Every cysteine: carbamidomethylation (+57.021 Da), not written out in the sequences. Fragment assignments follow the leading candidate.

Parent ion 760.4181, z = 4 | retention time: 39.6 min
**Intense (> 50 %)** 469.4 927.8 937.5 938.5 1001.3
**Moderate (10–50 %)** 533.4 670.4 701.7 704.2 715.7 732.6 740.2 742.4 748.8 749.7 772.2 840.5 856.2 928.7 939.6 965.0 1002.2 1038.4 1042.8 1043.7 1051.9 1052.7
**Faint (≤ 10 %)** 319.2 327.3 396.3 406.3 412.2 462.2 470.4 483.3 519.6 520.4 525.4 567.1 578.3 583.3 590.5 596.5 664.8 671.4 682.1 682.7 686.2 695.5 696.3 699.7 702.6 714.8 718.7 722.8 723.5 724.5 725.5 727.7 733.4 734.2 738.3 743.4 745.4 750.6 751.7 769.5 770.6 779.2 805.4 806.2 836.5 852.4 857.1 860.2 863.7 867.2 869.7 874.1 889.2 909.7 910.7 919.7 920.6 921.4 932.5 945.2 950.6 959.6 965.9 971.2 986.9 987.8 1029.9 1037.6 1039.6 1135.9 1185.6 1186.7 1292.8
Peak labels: 462.2 [y4], 533.4 [y5], 670.4 [y6], 671.4 [y6 13C], 701.7 [b19+++ or y20+++], 715.7 [b13++], 724.5 [b6], 725.5 [b6 13C], 748.8 [y14++], 769.5 [y7], 770.6 [y7 13C], 772.2 [b14++], 840.5 [y8], 856.2 [b16++], 874.1 [y16++], 909.7 [y17++], 927.8 [b17++], 937.5 [y9], 938.5 [y9 13C], 945.2 [y18++], 965.0 [b27+++], 1001.3 [b18++], 1037.6 [b9], 1038.4 [y10], 1042.8 [b19-H2O++], 1051.9 [b19++ or y20++], 1185.6 [y11], 1186.7 [y11 13C], 1292.8 [b12]
ID: LLSHCLLVTLAAHLPAE(+14.02)FTPAVHASLDK
Confidence: fairly confident
Modified residues: methylation on E17
Chemical formula: C139H224N36O38S
Calculated mass: 3037.6423 Da
Mass error: +0.3 ppm
Bond coverage: 17 of 27
Protein: Hemoglobin subunit alpha (HBA1, P69905)
Organism: Homo sapiens
Observed mass: 3037.643 Da
Stretches of unproven order: L1-L6, L7-T9, P15-A16, S25-D27

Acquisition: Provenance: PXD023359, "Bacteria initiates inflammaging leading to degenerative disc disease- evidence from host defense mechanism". Source species: Homo sapiens. Sample details: clinical group: herniated disc. Peptides were produced with trypsin as the protease. Note that the data were acquired on LTQ Orbitrap Velos with CID fragmentation. Fragment m/z values are accurate only to about 0.5.